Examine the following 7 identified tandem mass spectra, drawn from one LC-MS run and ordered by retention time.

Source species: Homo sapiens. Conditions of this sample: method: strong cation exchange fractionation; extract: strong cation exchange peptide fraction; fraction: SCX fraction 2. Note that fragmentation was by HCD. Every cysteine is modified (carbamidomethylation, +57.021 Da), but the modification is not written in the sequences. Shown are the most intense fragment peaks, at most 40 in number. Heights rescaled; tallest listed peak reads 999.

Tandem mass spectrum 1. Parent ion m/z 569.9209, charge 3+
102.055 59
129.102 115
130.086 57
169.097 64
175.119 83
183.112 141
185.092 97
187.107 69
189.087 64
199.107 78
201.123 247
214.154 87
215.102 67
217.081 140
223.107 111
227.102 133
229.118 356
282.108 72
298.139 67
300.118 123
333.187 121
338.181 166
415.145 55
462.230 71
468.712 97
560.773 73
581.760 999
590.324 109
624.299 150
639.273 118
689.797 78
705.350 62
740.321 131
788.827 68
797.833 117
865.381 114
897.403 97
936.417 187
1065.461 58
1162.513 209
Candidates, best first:
  IDTTDPEACDKETGR, 99%
Mods: only the fixed ones; Calculated mass: 1706.7417 Da; Explained intensity: 73%; Backbone bonds with an ion: 13 of 14; From protein: Laminin subunit beta-1 (LAMB1, P07942); Observed mass: 1706.741 Da
Peak assignments:
102.055 59 immonium E
129.102 115 ?
130.086 57 ?
169.097 64 ?
175.119 83 y1
183.112 141 ?
185.092 97 ?
187.107 69 ?
189.087 64 internal DT-CO
199.107 78 internal PE-CO
201.123 247 a2
214.154 87 ?
215.102 67 ?
217.081 140 internal DT
223.107 111 y4-NH3 2+
227.102 133 internal PE
229.118 356 b2
282.108 72 ?
298.139 67 internal PEA
300.118 123 ?
333.187 121 y3
338.181 166 ?
415.145 55 ?
462.230 71 y4
468.712 97 y8 2+
560.773 73 ?
581.760 999 y10 2+
590.324 109 y5
624.299 150 ?
639.273 118 y11 2+
689.797 78 y12 2+
705.350 62 y6
740.321 131 y13 2+
788.827 68 y14-H2O 2+
797.833 117 y14 2+
865.381 114 y7
897.403 97 ?
936.417 187 y8
1065.461 58 y9
1162.513 209 y10

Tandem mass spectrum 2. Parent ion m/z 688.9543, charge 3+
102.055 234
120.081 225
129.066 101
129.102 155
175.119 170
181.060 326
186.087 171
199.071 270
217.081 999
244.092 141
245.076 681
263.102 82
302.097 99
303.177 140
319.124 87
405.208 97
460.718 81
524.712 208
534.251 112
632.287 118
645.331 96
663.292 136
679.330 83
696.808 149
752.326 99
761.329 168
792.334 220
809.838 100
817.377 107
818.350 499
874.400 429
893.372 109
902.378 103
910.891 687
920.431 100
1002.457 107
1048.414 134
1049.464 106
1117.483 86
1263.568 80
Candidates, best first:
  DEGQNEEDVEKEEETER, 99%
Mods: none; Calculated mass: 2063.8403 Da; Explained intensity: 66%; Backbone bonds with an ion: 13 of 16; From protein: Exosome complex exonuclease RRP44 (DIS3, Q9Y2L1); Observed mass: 2063.841 Da
Peak assignments:
102.055 234 immonium E
120.081 225 ?
129.066 101 ?
129.102 155 ?
175.119 170 y1
181.060 326 ?
186.087 171 internal GQ
199.071 270 ?
217.081 999 a2
244.092 141 internal NE
245.076 681 b2
263.102 82 ?
302.097 99 b3
303.177 140 ?
319.124 87 ?
405.208 97 y3
460.718 81 y7 2+
524.712 208 ?
534.251 112 y4
632.287 118 y10 2+
645.331 96 ?
663.292 136 y5
679.330 83 ?
696.808 149 y11 2+
752.326 99 y12-H2O 2+
761.329 168 y12 2+
792.334 220 y6
809.838 100 y13-NH3 2+
817.377 107 ?
818.350 499 y13 2+
874.400 429 ?
893.372 109 ?
902.378 103 y15-NH3 2+
910.891 687 y15 2+
920.431 100 y7
1002.457 107 ?
1048.414 134 ?
1049.464 106 y8
1117.483 86 ?
1263.568 80 y10

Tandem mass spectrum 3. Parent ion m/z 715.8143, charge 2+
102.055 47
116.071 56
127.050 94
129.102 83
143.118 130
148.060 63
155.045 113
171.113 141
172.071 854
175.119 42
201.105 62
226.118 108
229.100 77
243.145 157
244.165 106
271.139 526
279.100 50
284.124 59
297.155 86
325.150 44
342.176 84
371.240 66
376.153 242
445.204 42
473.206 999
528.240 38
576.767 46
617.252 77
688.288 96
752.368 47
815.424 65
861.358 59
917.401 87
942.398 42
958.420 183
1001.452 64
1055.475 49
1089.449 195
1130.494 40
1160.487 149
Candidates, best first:
  GNVAGDSKNDPPME, 99%
Mods: none; Calculated mass: 1429.6144 Da; Explained intensity: 79%; Backbone bonds with an ion: 8 of 13; Observed mass: 1429.614 Da
Peak assignments:
102.055 47 immonium E
116.071 56 ?
127.050 94 ?
129.102 83 ?
143.118 130 internal VA-CO
148.060 63 y1
155.045 113 b2-NH3
171.113 141 internal VA
172.071 854 b2
175.119 42 ?
201.105 62 internal PM-CO
226.118 108 ?
229.100 77 internal PM
243.145 157 a3
244.165 106 ?
271.139 526 b3
279.100 50 y2
284.124 59 ?
297.155 86 ?
325.150 44 b4-NH3
342.176 84 b4
371.240 66 ?
376.153 242 y3
445.204 42 internal DSKN
473.206 999 y4
528.240 38 b11 2+
576.767 46 b12 2+
617.252 77 ?
688.288 96 ?
752.368 47 ?
815.424 65 ?
861.358 59 ?
917.401 87 y8
942.398 42 ?
958.420 183 b10
1001.452 64 ?
1055.475 49 b11
1089.449 195 y10
1130.494 40 ?
1160.487 149 y11

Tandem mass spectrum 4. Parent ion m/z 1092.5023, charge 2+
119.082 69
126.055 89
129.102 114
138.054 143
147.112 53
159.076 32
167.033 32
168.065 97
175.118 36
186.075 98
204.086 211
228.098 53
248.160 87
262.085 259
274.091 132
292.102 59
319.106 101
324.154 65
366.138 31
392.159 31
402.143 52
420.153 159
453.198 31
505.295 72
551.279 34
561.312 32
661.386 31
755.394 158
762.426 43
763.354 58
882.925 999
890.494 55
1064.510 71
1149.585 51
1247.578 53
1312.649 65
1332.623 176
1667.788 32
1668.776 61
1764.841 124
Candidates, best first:
  TCGTPPEEYCVQTGVTGVTK, 99%
Mods: only the fixed ones; Calculated mass: 2182.9875 Da; Explained intensity: 59%; Backbone bonds with an ion: 12 of 19; From protein: Laminin subunit gamma-1 (LAMC1, P11047); Observed mass: 2182.990 Da
Peak assignments:
119.082 69 ?
126.055 89 ?
129.102 114 y1-H2O
138.054 143 ?
147.112 53 y1
159.076 32 internal GT
167.033 32 ?
168.065 97 ?
175.118 36 ?
186.075 98 ?
204.086 211 ?
228.098 53 ?
248.160 87 y2
262.085 259 b2
274.091 132 ?
292.102 59 ?
319.106 101 b3
324.154 65 internal PPE
366.138 31 ?
392.159 31 a4
402.143 52 b4-H2O
420.153 159 b4
453.198 31 internal PPEE
505.295 72 y5
551.279 34 ?
561.312 32 ?
661.386 31 y7
755.394 158 ?
762.426 43 y8
763.354 58 ?
882.925 999 y16 2+
890.494 55 y9
1064.510 71 ?
1149.585 51 y11
1247.578 53 ?
1312.649 65 y12
1332.623 176 ?
1667.788 32 y15
1668.776 61 ?
1764.841 124 y16

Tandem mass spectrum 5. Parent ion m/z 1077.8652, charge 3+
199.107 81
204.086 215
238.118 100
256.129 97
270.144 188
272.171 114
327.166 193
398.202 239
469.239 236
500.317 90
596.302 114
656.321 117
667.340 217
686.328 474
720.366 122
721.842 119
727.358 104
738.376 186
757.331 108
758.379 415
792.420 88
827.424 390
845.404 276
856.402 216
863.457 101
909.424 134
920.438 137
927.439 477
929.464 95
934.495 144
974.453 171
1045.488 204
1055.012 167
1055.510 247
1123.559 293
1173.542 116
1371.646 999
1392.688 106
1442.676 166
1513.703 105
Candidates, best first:
  VASPTEAAEAPVPATPTGAAAPTGAAESPGTSGSPR, 90%
Mods: none; Calculated mass: 3230.5691 Da; Explained intensity: 77%; Backbone bonds with an ion: 15 of 35; From protein: Armadillo repeat-containing X-linked protein 2 (ARMCX2, Q7L311); Observed mass: 3230.574 Da
Peak assignments:
199.107 81 internal PT
204.086 215 ?
238.118 100 internal ASP-H2O
256.129 97 internal ASP
270.144 188 internal PAT
272.171 114 y2
327.166 193 internal PTGA
398.202 239 internal PTGAA
469.239 236 internal PTGAAA
500.317 90 ?
596.302 114 ?
656.321 117 b7
667.340 217 ?
686.328 474 y15 2+
720.366 122 ?
721.842 119 y16 2+
727.358 104 b8
738.376 186 ?
757.331 108 ?
758.379 415 y8
792.420 88 ?
827.424 390 ?
845.404 276 y9
856.402 216 b9
863.457 101 ?
909.424 134 b10-H2O
920.438 137 y21 2+
927.439 477 b10
929.464 95 ?
934.495 144 ?
974.453 171 y10
1045.488 204 y11
1055.012 167 y24 2+
1055.510 247 y24 2+ isotope
1123.559 293 b12
1173.542 116 y13
1371.646 999 y15
1392.688 106 b15
1442.676 166 y16
1513.703 105 y17

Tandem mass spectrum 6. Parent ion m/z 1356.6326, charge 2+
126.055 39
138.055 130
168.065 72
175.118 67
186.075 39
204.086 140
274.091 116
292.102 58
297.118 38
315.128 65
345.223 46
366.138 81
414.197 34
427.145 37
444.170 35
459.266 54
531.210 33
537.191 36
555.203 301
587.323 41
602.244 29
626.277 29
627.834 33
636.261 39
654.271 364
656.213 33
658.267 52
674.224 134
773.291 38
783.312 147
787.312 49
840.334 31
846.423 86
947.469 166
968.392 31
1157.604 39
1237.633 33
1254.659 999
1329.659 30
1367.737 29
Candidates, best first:
  QEEGQVEGQDEDIPPITCVQNGLR isolated at M+1, 90%
Mods: only the fixed ones; Calculated mass: 2710.2504 Da; Explained intensity: 69%; Backbone bonds with an ion: 10 of 23; From protein: Collagen alpha-1(I) chain (COL1A1, P02452); Observed mass: 2711.251 Da (M+1 peak)
Peak assignments:
126.055 39 ?
138.055 130 ?
168.065 72 ?
175.118 67 y1
186.075 39 ?
204.086 140 ?
274.091 116 ?
292.102 58 ?
297.118 38 internal EGQ-H2O
315.128 65 internal EGQ
345.223 46 y3
366.138 81 ?
414.197 34 internal EGQV
427.145 37 b4-NH3
444.170 35 b4
459.266 54 y4
531.210 33 ?
537.191 36 ?
555.203 301 b5-NH3
587.323 41 y5
602.244 29 ?
626.277 29 ?
627.834 33 ?
636.261 39 ?
654.271 364 b6-NH3
656.213 33 ?
658.267 52 ?
674.224 134 ?
773.291 38 ?
783.312 147 b7-NH3
787.312 49 ?
840.334 31 b8-NH3
846.423 86 y7
947.469 166 y8
968.392 31 b9-NH3
1157.604 39 y10
1237.633 33 y11-NH3
1254.659 999 y11
1329.659 30 ?
1367.737 29 y12

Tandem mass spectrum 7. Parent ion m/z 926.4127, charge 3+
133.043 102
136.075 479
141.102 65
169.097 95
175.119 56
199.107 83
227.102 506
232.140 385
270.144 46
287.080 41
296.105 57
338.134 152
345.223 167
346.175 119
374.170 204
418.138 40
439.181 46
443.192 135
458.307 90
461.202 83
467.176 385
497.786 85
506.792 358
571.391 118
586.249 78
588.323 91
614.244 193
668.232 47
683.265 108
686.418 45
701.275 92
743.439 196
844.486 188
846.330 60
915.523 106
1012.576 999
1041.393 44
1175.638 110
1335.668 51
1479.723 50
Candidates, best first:
  QEPEFSYGCAEGSCYPATGDLLIGR, 99%
Mods: only the fixed ones; Calculated mass: 2776.2109 Da; Explained intensity: 88%; Backbone bonds with an ion: 13 of 24; From protein: Laminin subunit beta-1 (LAMB1, P07942); Observed mass: 2776.216 Da
Peak assignments:
133.043 102 immonium C(cam)
136.075 479 immonium Y
141.102 65 internal PA-CO
169.097 95 internal PA
175.119 56 y1
199.107 83 internal EP-CO
227.102 506 internal EP
232.140 385 y2
270.144 46 internal PAT
287.080 41 ?
296.105 57 ?
338.134 152 b3-NH3
345.223 167 y3
346.175 119 ?
374.170 204 internal PEF
418.138 40 internal GCAE
439.181 46 ?
443.192 135 ?
458.307 90 y4
461.202 83 internal PEFS
467.176 385 b4-NH3
497.786 85 y10-H2O 2+
506.792 358 y10 2+
571.391 118 y5
586.249 78 ?
588.323 91 y11 2+
614.244 193 b5-NH3
668.232 47 ?
683.265 108 ?
686.418 45 y6
701.275 92 b6-NH3
743.439 196 y7
844.486 188 y8
846.330 60 ?
915.523 106 y9
1012.576 999 y10
1041.393 44 ?
1175.638 110 y11
1335.668 51 y12
1479.723 50 y14